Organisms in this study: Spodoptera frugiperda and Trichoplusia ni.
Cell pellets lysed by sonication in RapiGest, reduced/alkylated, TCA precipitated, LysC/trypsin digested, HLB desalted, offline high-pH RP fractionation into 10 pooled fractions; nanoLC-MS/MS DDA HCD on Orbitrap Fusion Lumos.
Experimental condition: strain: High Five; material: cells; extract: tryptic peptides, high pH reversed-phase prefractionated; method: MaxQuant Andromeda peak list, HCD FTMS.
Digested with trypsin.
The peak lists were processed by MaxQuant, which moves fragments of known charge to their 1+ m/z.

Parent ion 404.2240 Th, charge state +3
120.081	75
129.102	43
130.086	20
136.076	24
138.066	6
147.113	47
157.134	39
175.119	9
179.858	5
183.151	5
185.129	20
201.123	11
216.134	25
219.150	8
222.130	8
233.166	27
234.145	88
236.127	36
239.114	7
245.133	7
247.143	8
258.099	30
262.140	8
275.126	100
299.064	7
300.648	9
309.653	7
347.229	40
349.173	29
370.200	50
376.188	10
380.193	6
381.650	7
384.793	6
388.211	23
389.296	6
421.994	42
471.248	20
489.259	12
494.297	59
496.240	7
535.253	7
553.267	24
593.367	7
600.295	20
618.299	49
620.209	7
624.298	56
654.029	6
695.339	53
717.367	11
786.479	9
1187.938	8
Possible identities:
* HHLTEVFLSK 99%
Chemical formula: C56H87N15O15; Monoisotopic mass: 1209.6506 Da; Matched intensity: 63%; Backbone bonds with an ion: 8 of 9; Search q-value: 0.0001; From protein: ATP-dependent RNA helicase (LOC113492530, A0A7E5VC45); Protein's organism: Trichoplusia ni; Measured neutral mass: 1209.650 Da; Order not shown by the fragments: none
Assignments:
b2+: 275.126
y2+: 234.145
imm. F: 120.081
y4+: 494.297
b3-H2O+: 370.200
b5+: 618.299
y1+: 147.113
y1-H2O+: 129.102
y3+: 347.229
b4-H2O++: 236.127
y2-H2O+: 216.134
b3+: 388.211
b4-H2O+: 471.248
b5-H2O+: 600.295
y1-NH3+: 130.086
b4+: 489.259
internal-LS: 201.123
b6+: 717.367
internal-EVF: 376.188
b5-H2O++: 300.648
internal-VF: 247.143
internal-VF-CO: 219.150
y5+: 593.367
b5++: 309.653
b4++: 245.133
b2++: 138.066